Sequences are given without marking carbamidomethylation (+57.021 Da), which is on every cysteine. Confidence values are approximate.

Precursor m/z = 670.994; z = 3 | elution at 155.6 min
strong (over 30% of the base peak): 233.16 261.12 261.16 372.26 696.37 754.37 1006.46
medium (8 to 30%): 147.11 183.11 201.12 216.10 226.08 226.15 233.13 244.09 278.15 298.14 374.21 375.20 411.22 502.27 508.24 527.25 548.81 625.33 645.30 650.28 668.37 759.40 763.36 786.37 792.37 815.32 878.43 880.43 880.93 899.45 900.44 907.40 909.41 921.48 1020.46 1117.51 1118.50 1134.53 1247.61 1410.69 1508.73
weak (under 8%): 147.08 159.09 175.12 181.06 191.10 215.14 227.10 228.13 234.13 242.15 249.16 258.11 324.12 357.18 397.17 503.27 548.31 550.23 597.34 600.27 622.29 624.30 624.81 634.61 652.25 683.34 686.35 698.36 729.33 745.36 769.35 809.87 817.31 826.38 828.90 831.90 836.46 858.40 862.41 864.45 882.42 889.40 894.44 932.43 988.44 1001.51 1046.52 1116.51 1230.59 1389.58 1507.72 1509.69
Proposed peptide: FLNEPYLQVDFHTEMK
Probability: 99%
Molecular formula: C93H135N21O27S; Calculated monoisotopic mass: 2009.9557 Da; Intensity explained: 37%; Backbone bonds with an ion: 12 of 15; Species: Homo sapiens; Residues whose order the peaks leave open: F1-L2, P5-Y6, T13-E14
Ions assigned: 147.11: y1, 278.15: y2, 508.24: y4, 645.30: y5, 792.37: y6, 907.40: y7, 1006.46: y8, 1134.53: y9, 1247.61: y10, 624.30: y10(2+), 1507.72: y12, 754.37: y12(2+), 261.16: b2, 375.20: b3, 1116.51: y9-18, 1230.59: y10-17, 745.36: y12-18(2+), 233.16: a2, 357.18: int LNE, 374.21: int PYL, 624.81: y10(2+) iso1, 1508.73: y12 iso1

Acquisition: The material is from Homo sapiens. Sample conditions: material: peripheral blood mononuclear cell nuclear extract; treatment: none (nuclear proteome); extract: nuclear extract, FASP digest; method: label-free, SAX fractionation; fraction: SAX pH 3. Acquired with HCD fragmentation.